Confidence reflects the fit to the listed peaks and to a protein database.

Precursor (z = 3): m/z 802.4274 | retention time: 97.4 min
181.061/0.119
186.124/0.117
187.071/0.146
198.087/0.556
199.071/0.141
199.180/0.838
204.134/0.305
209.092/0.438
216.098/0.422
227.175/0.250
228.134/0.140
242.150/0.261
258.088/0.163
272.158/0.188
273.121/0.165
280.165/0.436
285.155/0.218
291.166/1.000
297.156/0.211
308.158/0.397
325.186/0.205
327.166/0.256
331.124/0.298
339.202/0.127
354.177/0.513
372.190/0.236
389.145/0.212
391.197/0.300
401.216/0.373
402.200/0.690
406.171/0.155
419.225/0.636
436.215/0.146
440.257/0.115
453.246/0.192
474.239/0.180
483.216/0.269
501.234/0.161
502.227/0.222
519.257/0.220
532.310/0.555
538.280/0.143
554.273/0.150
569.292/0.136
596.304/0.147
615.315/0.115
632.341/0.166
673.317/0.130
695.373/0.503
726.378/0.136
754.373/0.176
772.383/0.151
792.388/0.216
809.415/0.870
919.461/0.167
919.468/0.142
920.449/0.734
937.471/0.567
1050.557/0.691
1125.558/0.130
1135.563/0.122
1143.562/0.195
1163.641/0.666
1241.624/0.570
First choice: GVQSVTGLTGGDAVLLQNYIQSGK, 0.99
Mods: none
Calculated mass: 2404.2598 Da
Precursor mass error: +0.2 ppm
Explained intensity: 69%
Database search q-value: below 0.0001
Ions assigned: 186.124 is y2-H2O, 187.071 is int. DA, 198.087 is int. QS-H2O, 199.180 is int. LL-CO, 204.134 is y2, 216.098 is int. QS, 227.175 is int. LL, 228.134 is int. VQ, 242.150 is int. LQ, 272.158 is int. TGL, 273.121 is int. QSG, 285.155 is b3, 291.166 is y3, 331.124 is int. TGGD, 354.177 is b4-H2O, 372.190 is b4, 391.197 is int. NYI, 401.216 is y4-H2O, 402.200 is y4-NH3, 406.171 is int. QNY, 419.225 is y4, 453.246 is b5-H2O, 519.257 is int. LQNY, 532.310 is y5, 695.373 is y6, 792.388 is y7-NH3, 809.415 is y7, 919.461 is y8-H2O, 920.449 is y8-NH3, 937.471 is y8, 1050.557 is y9, 1125.558 is b13-H2O, 1143.562 is b13, 1163.641 is y10

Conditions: Source organism: Priestia megaterium NBRC 15308 = ATCC 14581. Recorded for this sample: strain: NBRC 15308 (ATCC 14581). Proteins were digested with trypsin. Acquisition instrument: Q Exactive.